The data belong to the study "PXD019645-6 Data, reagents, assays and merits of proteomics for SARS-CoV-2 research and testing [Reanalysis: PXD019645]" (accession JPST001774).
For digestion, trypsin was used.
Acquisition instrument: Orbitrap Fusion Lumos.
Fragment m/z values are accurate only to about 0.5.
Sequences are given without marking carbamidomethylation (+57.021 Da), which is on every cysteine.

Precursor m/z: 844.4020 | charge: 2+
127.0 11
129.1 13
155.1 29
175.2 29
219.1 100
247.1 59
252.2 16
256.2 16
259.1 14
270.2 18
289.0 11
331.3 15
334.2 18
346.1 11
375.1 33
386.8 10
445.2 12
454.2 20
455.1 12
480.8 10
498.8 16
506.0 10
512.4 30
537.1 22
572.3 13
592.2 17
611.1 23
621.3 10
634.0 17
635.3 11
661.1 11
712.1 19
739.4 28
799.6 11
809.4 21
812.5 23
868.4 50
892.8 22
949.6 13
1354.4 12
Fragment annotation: y1 +R (175.2), y3 +SI (375.1), y4 +H (512.4), y5 +V (611.1), y6 +Q (739.4), y7 +E (868.4), y11 (1354.4), b2 +M(ox)V (247.1), b3 +S (334.2), b5 +EE (592.2), y2-H2O (270.2), b4-H2O (445.2), a2 (219.1)
Best match: M(ox)VSEEVEEQVHSIR 99%
Formula: C69H114N20O27S
Monoisotopic mass: 1686.7883 Da
Mass error: +0.7 ppm
Matched intensity: 51%
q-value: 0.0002